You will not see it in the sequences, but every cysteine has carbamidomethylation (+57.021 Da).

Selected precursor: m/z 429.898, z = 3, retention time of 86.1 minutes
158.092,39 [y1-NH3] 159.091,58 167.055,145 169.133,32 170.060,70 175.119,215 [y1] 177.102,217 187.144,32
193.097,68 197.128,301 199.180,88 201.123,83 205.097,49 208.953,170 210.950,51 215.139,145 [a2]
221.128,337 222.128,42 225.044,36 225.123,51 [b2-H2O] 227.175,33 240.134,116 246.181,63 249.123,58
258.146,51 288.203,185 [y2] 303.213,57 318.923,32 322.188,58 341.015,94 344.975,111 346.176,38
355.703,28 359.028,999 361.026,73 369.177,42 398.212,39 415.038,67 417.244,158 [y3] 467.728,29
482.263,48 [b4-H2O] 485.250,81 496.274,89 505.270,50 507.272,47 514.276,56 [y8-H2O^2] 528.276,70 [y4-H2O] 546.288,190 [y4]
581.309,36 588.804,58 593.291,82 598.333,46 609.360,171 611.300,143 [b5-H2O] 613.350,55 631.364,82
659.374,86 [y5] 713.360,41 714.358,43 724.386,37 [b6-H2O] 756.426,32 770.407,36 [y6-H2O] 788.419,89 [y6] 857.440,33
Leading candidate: EIEKELEELR
Reliability: 99%
Intensity explained: 25%
Bond coverage: 6 of 9
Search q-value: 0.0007

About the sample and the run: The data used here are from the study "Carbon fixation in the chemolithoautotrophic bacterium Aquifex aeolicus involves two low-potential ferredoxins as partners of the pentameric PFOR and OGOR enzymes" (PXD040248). Source organism: Aquifex aeolicus. Enzyme used for proteolysis: trypsin. Peptides were fragmented with HCD and the spectra were recorded on Q Exactive.